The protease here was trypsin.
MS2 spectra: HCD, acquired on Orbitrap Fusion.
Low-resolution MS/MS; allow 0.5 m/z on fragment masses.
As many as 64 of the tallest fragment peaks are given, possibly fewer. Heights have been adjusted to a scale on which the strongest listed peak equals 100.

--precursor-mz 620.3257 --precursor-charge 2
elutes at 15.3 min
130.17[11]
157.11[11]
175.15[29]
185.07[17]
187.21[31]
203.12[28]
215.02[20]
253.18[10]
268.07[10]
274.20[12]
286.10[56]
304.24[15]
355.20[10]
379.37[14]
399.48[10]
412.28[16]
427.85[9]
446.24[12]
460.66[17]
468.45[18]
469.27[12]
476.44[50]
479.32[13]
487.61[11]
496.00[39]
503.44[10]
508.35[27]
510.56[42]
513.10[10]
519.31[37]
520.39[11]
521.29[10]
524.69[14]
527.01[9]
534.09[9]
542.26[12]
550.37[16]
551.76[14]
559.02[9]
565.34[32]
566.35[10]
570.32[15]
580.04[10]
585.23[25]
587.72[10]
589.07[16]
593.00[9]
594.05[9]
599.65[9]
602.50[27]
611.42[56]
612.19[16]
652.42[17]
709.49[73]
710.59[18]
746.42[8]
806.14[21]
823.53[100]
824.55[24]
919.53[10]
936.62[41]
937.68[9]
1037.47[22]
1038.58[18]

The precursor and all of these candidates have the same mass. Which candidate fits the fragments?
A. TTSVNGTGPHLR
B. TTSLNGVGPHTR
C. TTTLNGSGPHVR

C, TTTLNGSGPHVR.

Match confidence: secure
Peaks accounted for: 157.11 -> y(1)-H2O+ | 175.15 -> y(1)+ or a(2)+ | 185.07 -> b(2)-H2O+ | 203.12 -> b(2)+ | 274.20 -> y(2)+ | 286.10 -> b(3)-H2O+ | 304.24 -> b(3)+ | 355.20 -> y(7)++ | 412.28 -> y(8)++ | 508.35 -> y(4)+ | 519.31 -> y(10)++ | 565.34 -> y(5)+ | 566.35 -> y(5)+ iso1 | 570.32 -> b(6)-H2O+ | 611.42 -> p-H2O++ | 652.42 -> y(6)+ | 709.49 -> y(7)+ | 710.59 -> y(7)+ iso1 | 823.53 -> y(8)+ | 824.55 -> y(8)+ iso1 | 919.53 -> y(9)-NH3+ | 936.62 -> y(9)+ | 937.68 -> y(9)+ iso1 | 1037.47 -> y(10)+ | 1038.58 -> y(10)+ iso1